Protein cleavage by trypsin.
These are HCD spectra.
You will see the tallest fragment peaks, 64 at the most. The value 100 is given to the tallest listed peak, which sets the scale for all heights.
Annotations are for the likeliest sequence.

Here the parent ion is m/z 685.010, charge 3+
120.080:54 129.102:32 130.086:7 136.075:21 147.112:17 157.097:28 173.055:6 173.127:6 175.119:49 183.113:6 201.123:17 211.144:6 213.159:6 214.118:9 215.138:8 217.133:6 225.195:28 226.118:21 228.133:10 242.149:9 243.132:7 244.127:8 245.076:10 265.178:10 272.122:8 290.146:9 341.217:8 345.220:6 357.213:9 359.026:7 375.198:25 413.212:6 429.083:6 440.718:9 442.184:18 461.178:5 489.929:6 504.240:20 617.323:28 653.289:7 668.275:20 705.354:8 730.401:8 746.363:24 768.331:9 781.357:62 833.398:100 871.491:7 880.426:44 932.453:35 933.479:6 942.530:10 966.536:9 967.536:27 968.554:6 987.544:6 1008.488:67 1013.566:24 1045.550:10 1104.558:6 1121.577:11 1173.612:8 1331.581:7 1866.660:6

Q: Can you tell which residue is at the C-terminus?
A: Arginine, i.e. R.

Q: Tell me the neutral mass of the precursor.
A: 2052.008 Da, which is the difference m/z − 1.00728 multiplied by 3.

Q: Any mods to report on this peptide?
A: Yes. Modification(s): carbamylation on the N-terminus.

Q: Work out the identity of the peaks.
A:
m/z 175.12: y1 +R
m/z 375.20: y3 +AE
m/z 504.24: y4 +E
m/z 617.32: y5 +L
m/z 746.36: y6 +E
m/z 833.40: y7 +S
m/z 932.45: y8 +V
m/z 1045.55: y9 +L
m/z 1173.61: y10 +Q
m/z 442.18: b3 +[+43.0058]-FNH
m/z 668.28: b5 +PE
m/z 781.36: b6 +I
m/z 880.43: b7 +V
m/z 440.72: b7^2
m/z 1008.49: b8 +Q
m/z 1121.58: b9 +L
m/z 1104.56: b9-NH3
m/z 213.16: int. IV
m/z 215.14: int. EI-CO
m/z 228.13: int. VQ
m/z 242.15: int. QL
m/z 243.13: int. EI
m/z 341.22: int. IVQ
m/z 120.08: imm(F)

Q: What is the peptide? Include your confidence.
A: [+43.0058]-FNHPEIVQLVSELEAER
Assignment confidence: 90%

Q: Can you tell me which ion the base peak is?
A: The peak at m/z 833.398 comes from y7, that is, the last 7 residues (SELEAER), charge 1+.

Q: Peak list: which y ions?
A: y1, y3, y4, y5, y6, y7, y8, y9 and y10.

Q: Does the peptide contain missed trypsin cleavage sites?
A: It has none.

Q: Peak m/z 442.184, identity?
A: m/z 442.184 = b3; the first 3 residues (FNH), charge 1+.